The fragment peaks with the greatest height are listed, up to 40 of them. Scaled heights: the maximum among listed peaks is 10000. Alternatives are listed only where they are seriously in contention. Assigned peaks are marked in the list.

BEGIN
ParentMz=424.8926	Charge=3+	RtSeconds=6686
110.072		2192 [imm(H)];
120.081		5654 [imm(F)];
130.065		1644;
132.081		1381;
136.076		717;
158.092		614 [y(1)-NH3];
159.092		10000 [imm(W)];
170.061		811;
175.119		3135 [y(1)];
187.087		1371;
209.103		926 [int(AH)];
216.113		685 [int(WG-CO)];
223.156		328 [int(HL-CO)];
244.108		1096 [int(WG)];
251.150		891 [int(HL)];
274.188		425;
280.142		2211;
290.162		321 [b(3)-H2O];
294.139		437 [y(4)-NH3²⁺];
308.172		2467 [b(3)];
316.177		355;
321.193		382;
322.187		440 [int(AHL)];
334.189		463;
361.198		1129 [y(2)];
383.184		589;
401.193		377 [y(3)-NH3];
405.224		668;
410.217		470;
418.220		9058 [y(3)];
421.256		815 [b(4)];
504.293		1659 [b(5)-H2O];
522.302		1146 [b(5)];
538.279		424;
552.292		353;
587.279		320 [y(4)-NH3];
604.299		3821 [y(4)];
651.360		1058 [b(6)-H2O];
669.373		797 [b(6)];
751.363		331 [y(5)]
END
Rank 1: VAHLTFWGWR 0.99
Mods: none
Calculated monoisotopic mass: 1271.6564 Da
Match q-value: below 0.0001
Organism: Mus musculus

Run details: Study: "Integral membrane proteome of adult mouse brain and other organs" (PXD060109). Derived from Mus musculus. Sample conditions: genotype: wild type; material: heart; extract: integral membrane fraction (carbonate-extracted); time: adult. The digestion used trypsin.